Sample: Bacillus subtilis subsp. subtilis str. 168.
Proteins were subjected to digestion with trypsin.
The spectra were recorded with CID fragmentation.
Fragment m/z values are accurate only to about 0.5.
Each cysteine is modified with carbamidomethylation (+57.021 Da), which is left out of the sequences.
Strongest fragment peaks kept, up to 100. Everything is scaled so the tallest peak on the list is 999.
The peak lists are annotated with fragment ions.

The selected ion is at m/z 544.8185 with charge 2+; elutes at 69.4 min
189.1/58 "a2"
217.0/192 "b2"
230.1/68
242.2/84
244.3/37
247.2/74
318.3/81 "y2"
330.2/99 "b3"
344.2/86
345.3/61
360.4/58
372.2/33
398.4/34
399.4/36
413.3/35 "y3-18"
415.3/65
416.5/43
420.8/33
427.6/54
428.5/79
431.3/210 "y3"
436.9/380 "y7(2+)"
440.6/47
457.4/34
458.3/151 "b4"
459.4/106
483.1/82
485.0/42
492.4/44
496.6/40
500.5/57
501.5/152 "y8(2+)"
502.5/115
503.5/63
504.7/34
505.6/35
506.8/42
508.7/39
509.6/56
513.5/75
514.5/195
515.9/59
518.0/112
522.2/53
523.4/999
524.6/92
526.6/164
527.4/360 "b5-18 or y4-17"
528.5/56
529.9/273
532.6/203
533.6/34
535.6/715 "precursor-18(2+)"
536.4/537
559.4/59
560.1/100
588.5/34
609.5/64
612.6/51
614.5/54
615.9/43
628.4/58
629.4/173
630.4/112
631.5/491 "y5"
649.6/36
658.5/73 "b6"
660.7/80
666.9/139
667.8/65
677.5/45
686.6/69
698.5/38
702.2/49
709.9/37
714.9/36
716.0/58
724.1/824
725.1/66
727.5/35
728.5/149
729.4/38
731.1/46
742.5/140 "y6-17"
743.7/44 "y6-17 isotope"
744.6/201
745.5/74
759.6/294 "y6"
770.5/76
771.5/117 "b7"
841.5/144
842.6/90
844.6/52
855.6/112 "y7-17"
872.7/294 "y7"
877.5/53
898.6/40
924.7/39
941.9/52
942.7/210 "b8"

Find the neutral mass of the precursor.
From (m/z − 1.00728) × 2 we get 1087.622 Da.

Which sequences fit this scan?
SELQSLLK(+43.01)K (85%)

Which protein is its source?
Chaperone protein HtpG (htpG, P46208), residues 363 to 371.

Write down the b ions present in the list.
b2, b3, b4, b6, b7 and b8.